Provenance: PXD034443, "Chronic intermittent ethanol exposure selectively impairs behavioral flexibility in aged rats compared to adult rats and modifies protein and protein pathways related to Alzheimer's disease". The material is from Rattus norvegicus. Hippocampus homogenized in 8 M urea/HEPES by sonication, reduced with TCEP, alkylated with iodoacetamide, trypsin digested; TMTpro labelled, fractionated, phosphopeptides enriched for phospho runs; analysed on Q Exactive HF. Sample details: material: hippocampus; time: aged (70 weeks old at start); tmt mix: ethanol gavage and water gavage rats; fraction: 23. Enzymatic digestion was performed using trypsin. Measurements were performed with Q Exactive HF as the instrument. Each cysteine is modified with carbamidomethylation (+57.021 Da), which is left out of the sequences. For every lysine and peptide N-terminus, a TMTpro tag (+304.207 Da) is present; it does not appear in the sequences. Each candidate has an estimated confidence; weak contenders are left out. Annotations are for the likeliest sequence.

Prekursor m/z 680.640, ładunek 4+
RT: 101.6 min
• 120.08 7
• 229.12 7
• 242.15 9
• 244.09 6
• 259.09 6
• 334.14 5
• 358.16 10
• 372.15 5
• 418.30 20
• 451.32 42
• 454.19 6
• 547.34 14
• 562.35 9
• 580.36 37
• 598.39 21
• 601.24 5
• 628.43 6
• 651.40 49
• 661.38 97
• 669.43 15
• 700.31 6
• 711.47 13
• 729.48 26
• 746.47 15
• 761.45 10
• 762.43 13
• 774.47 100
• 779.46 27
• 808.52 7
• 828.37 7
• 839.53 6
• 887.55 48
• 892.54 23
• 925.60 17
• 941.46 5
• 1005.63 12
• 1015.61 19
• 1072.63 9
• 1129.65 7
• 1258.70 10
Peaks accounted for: 451.32 = y1 +K, 580.36 = y2 +E, 651.40 = y3 +A, 779.46 = y4 +Q, 892.54 = y5 +L, 1005.63 = y6 +I, 418.30 = b1 +L, 547.34 = b2 +E, 661.38 = b3 +N, 774.47 = b4 +L, 887.55 = b5 +L, 1015.61 = b6 +Q, 1072.63 = b7 +G, 1129.65 = b8 +G, 1258.70 = b9 +E, 562.35 = y2-H2O, 761.45 = y4-H2O, 762.43 = y4-NH3, 746.47 = a4, 229.12 = int. EV, 242.15 = int. LQ, 244.09 = int. EN, 259.09 = int. EE, 358.16 = int. EVE, 372.15 = int. QGGE
Peptide matches: {"LENLLQGGEVEEVILQAEK": 0.99}
Mods: only the fixed ones; Molecular formula: C108[13C]14H205N25[15N]4O39; Theoretical neutral mass: 2718.5301 Da; Cleavages seen: 15 of 18; Observed mass: 2718.531 Da; Residues whose order the peaks leave open: V10-V13